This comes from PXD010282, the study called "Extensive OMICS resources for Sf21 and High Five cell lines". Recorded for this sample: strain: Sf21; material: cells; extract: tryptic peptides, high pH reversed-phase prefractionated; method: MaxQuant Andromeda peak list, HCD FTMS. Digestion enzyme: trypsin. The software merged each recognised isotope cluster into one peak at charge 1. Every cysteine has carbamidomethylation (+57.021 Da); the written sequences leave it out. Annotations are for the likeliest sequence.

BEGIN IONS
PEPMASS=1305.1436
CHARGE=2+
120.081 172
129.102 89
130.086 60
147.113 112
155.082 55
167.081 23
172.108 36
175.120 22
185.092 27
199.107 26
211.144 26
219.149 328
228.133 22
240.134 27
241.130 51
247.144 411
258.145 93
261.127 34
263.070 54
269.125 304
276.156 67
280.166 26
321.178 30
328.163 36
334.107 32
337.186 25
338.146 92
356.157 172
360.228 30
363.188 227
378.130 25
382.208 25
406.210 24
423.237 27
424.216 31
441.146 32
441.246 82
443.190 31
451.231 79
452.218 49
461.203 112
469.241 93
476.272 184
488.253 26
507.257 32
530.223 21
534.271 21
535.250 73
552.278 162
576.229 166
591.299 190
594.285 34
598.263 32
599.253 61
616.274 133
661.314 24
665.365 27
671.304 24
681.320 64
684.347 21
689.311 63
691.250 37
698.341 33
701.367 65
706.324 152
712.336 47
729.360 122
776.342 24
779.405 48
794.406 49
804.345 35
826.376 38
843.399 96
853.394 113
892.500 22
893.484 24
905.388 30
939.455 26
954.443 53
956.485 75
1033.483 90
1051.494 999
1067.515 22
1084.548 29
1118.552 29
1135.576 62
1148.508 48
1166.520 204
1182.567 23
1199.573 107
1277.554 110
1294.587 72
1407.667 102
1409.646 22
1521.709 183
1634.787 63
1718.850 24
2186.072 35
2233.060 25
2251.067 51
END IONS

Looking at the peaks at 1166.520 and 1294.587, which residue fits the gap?
A gap of 128.067 fits glutamine (Q), residue mass 128.059.

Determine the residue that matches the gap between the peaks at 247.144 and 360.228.
Between the peaks lies a gap of 113.084, matching leucine or isoleucine (L/I), for which the residue mass is 113.084.

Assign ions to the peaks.
147.11	y1+ +K
276.16	y2+ +E
363.19	y3+ +S
476.27	y4+ +L
591.30	y5+ +D
706.32	y6+ +D
853.39	y7+ +F
954.44	y8+ +T
1051.49	y9+ +P
1166.52	y10+ +D
1294.59	y11+ +Q
1407.67	y12+ +L
1521.71	y13+ +N
1634.79	y14+ +I
247.14	b2+ +VF
360.23	b3+ +L
129.10	y1-H2O+
130.09	y1-NH3+
258.15	y2-H2O+
1033.48	y9-H2O+
1148.51	y10-H2O+
1277.55	y11-NH3+
939.46	y16-NH3++
2186.07	y20-CH4SO+
219.15	a2+
155.08	internal PG
199.11	internal PT
211.14	internal LP
228.13	internal IN
261.13	internal LM[Oxidation]
269.13	internal PGN
356.16	internal PGNS
378.13	internal FDD
382.21	internal LPGN
461.20	internal DPTF
469.24	internal PGNSL
488.25	internal LM[Oxidation]IN
576.23	internal PTFDD
616.27	internal PGNSLM[Oxidation]
689.31	internal PTFDDL
120.08	imm(F)

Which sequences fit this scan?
{"VFLPGNSLM[Oxidation]INLQDPTFDDLSEK": "99%"}

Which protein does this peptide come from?
Prohibitin (LOC126910725, H6T598, Spodoptera frugiperda), residues 272 to 294; the same sequence is also encoded elsewhere (other genes: 2).